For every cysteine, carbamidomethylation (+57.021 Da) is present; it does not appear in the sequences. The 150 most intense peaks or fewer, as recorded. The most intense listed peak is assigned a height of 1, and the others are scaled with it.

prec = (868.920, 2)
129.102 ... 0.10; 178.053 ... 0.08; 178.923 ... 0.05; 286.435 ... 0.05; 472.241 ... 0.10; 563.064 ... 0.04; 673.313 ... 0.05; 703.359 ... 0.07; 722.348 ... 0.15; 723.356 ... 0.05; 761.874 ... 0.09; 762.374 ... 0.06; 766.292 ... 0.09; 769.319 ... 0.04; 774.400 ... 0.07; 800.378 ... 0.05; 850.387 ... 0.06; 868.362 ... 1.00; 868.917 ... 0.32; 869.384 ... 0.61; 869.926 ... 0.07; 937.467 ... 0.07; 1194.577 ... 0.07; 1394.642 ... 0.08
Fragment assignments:
703.359 → y6
774.400 → y7 +A
937.467 → y8 +Y
1194.577 → y10 +EQ
1394.642 → y12 +EA
761.874 → y13++ +K
472.241 → b4
800.378 → b7 +AEQ
129.102 → y1-H2O
868.917 → precursor++
762.374 → y13++ 13C
Interpretation: VDKEAEQYAEQEGIK, probability 0.99
Mods: none
Molecular formula: C74H117N19O29
Calculated mass: 1735.8265 Da
Intensity explained: 32%
Bonds covered: 7 of 14
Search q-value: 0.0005
Protein match: Eukaryotic translation initiation factor 5B (FUN12, P39730)
Residues: 815-829
Residues whose order the peaks leave open: V1-D2, E6-Q7, E10-K15

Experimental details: Origin (species): Saccharomyces cerevisiae. Sample details: treatment: anti-FLAG pull-down (bait Xrn1-FLAG); extract: SDS-PAGE in-gel tryptic digest. Digestion protease: trypsin. Mass spectrometer Q Exactive, fragmentation HCD.